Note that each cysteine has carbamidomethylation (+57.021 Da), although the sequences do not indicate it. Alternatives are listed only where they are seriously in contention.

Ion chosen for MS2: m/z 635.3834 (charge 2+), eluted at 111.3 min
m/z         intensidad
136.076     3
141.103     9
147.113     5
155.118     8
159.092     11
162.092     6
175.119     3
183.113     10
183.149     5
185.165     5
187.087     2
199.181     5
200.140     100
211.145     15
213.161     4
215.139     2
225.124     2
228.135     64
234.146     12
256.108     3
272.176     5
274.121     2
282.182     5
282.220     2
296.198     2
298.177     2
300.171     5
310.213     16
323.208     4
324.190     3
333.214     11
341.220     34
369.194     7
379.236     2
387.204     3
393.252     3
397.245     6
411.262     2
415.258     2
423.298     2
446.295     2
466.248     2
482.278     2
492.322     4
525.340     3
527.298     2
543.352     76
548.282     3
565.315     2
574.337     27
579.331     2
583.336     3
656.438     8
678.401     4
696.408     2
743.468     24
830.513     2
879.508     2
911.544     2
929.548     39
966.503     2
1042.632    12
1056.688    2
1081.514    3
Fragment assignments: 200.140 is a_2; 543.352 is y_5; 228.135 is b_2; 929.548 is y_8; 341.220 is b_3; 743.468 is y_7; 310.213 is int(PLV); 211.145 is int(IP); 1042.632 is y_9; 234.146 is y_2; 159.092 is immonium W; 333.214 is y_3; 656.438 is y_6; 369.194 is int(IWS-H2O); 397.245 is int(PLVS); 272.176 is y_5(2+); 147.113 is y_1; 185.165 is int(LV-CO); 300.171 is int(IW); 183.149 is int(IP-CO); 213.161 is int(LV); 323.208 is b_3-H2O; 324.190 is b_3-NH3; 525.340 is y_5-H2O; 387.204 is int(IWS); 256.108 is int(WS-H2O); 274.121 is int(WS); 411.262 is int(SIPL); 446.295 is y_4; 911.544 is y_8-H2O; 298.177 is int(SIP); 527.298 is b_4; 423.298 is int(IPLV)
Interpretation: NLIWSIPLVSK, 0.99
Molecular formula: C61H100N14O15
Calculated mass: 1268.7493 Da
Mass error: +2.4 ppm
Bonds covered: 9 of 10
Species: Bombyx mori
Measured neutral mass: 1268.752 Da
Residues whose order the peaks leave open: N1-L2

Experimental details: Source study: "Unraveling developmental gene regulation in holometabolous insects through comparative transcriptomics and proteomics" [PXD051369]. Sample from Bombyx mori. Sample details: material: whole animal; time: pupa, day 3 post-pupation; stage: pupa. Proteins were cut into peptides with trypsin. Which instrument and fragmentation? Orbitrap Exploris 480 and HCD.